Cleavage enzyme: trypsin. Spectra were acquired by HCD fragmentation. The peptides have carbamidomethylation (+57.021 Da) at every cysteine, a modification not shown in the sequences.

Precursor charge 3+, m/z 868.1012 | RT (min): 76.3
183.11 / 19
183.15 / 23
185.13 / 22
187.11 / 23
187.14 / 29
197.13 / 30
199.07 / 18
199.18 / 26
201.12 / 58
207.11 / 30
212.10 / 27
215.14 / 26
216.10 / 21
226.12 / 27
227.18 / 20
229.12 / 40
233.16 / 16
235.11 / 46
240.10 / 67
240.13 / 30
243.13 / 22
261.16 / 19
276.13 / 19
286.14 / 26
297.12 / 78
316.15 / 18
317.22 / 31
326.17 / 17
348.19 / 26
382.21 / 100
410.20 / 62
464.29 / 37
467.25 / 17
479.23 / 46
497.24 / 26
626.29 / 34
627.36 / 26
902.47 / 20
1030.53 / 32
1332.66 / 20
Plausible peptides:
  (-17.03)-QQGISFLIGDVESSQGAFQYFGLK [probable]
Elemental formula: C120H176N28O37; Theoretical neutral mass: 2601.2751 Da; Precursor error: +2.6 ppm; Neutral mass: 2601.282 Da; Stretches of unproven order: Q1-Q2, F6-E12, S13-Q15, G16-A17, F18-Y20, G22-K24
Matched peaks: a2 212.10; b2 240.10; internal GAF 276.13; internal IGD 286.14; b3 297.12; internal VES 316.15; y3 317.22; internal ISF 348.19; a4 382.21; b4 410.20; y4 464.29; b5-18 479.23; b5 497.24; b6-18 626.29; y7 902.47; y9 1030.53; y12 1332.66